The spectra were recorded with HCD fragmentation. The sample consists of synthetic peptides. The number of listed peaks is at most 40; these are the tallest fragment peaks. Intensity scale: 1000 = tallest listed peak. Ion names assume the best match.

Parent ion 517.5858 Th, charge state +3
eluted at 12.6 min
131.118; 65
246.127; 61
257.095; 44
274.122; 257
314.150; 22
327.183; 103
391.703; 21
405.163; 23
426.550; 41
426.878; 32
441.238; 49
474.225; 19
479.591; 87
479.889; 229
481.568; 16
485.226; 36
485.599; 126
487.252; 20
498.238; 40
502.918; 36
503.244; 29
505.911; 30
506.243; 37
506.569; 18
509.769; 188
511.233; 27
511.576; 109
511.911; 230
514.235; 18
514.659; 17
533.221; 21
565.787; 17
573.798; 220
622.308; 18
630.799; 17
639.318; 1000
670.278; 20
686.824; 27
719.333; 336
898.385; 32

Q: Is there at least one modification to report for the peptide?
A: Modified: yes (carbamidomethylation on C2).

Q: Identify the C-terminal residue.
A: It is arginine (R).

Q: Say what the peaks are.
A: 327.183 -> y5^2, 391.703 -> y6^2, 441.238 -> y7^2, 509.769 -> y8^2, 573.798 -> y9^2, 639.318 -> y10^2, 426.550 -> y10^3, 719.333 -> y11^2, 479.889 -> y11^3, 274.122 -> b2, 405.163 -> b3, 533.221 -> b4, 670.278 -> b5, 898.385 -> b7, 630.799 -> y10-NH3^2, 246.127 -> a2, 511.911 -> precursor-NH3^3

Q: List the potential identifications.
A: LC(cam)MQHVEGHRQR (prob. 99%)